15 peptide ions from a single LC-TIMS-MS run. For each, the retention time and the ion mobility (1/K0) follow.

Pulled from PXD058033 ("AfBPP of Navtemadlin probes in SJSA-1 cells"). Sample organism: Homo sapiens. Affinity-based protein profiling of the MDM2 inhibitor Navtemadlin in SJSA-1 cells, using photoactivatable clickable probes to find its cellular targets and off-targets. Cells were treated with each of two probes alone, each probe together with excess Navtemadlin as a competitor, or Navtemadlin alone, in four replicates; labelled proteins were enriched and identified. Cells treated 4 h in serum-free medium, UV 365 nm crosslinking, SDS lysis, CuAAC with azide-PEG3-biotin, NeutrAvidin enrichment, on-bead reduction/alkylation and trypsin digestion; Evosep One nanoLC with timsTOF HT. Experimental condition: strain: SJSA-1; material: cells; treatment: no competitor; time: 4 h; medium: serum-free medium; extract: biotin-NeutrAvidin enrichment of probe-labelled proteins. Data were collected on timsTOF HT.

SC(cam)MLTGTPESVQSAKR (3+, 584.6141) RT 7.0 min; 1/K0 = 0.923
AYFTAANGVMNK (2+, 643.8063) RT 9.6 min; 1/K0 = 1.014
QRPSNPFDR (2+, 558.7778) RT 5.7 min; 1/K0 = 0.925
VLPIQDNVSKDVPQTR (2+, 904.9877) RT 9.6 min; 1/K0 = 1.219
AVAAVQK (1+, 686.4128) RT 5.8 min; 1/K0 = 0.871
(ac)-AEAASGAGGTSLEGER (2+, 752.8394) RT 7.2 min; 1/K0 = 1.113
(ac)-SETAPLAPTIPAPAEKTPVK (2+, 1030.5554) RT 12.6 min; 1/K0 = 1.258
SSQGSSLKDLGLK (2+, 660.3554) RT 8.1 min; 1/K0 = 1.021
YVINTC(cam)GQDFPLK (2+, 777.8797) RT 13.5 min; 1/K0 = 1.107
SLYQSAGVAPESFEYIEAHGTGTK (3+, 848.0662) RT 14.4 min; 1/K0 = 1.124
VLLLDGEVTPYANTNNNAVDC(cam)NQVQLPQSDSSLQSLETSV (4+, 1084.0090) RT 20.1 min; 1/K0 = 1.066
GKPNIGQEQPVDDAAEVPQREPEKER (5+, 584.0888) RT 6.6 min; 1/K0 = 0.917
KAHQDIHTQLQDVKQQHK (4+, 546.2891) RT 3.9 min; 1/K0 = 0.863
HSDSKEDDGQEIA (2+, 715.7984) RT 2.9 min; 1/K0 = 0.995
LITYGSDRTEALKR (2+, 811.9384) RT 6.6 min; 1/K0 = 1.126